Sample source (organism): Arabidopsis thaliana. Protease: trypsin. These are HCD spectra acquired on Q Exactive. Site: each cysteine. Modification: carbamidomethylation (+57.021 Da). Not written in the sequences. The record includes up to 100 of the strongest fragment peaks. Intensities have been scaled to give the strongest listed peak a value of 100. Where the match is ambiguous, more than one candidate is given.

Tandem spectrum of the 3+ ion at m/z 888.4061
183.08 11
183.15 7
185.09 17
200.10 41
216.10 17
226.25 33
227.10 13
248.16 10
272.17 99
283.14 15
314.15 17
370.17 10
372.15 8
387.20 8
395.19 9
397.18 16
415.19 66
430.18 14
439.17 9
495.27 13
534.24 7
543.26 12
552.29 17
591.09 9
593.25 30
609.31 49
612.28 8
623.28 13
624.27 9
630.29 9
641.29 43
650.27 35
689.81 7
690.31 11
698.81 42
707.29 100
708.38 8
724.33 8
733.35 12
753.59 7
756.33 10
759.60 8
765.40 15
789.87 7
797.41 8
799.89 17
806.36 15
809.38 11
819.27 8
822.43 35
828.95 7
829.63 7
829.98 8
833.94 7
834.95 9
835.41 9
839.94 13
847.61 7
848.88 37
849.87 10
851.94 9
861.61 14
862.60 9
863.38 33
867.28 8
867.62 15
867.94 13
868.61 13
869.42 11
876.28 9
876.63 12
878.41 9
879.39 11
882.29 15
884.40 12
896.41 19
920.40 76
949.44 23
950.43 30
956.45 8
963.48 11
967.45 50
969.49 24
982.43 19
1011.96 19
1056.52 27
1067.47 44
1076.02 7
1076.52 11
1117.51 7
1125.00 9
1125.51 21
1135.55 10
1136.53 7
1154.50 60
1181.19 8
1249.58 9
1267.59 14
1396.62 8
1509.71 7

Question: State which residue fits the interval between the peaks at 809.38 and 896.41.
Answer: Gap of 87.03 observed, consistent with residue mass 87.03 for serine (S).

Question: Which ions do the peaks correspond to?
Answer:
y2	272.17
y3	439.17
y5	593.25
y6	650.27
y7	707.29
y8	806.36
y9	863.38
y10	920.40
y11	1067.47
y11++	534.24
y12	1154.50
y13	1267.59
y17++	848.88
y18++	884.40
y21++	1011.96
y23++	1125.00
b2	200.10
b3	314.15
b4	415.19
b6	641.29
b8	809.38
b9	896.41
b10	967.45
b12	1135.55
b13	1249.58
b14	1396.62
b15	1509.71
y5-H3PO4	495.27
y6-H3PO4	552.29
y7-H3PO4	609.31
y8-H3PO4	708.38
y9-H3PO4	765.40
y10-H3PO4	822.43
y11-H3PO4	969.49
y12-H3PO4	1056.52
y14-H2O++	698.81
y17-H3PO4++	799.89
y18-H3PO4++	835.41
y23-H3PO4++	1076.02
b2-NH3	183.08
b4-H2O	397.18
b6-H2O	623.28
b6-NH3	624.27
b9-H2O	878.41
b9-NH3	879.39
b10-H2O	949.44
b10-NH3	950.43
a4	387.20
int(NT)	216.10
int(PE)	227.10
int(PAN)	283.14
int(PEPA)	395.19
int(PANM[+15.9949])	430.18
int(PANM[+15.9949]L)	543.26
int(PANM[+15.9949]LS)	630.29
y23-H3PO4++ isotope	1076.52

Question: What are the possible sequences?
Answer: AQNTPEPASAPANM[+15.9949]LSFGGVGGPGS[+79.9663]PR
Probability correct: 99%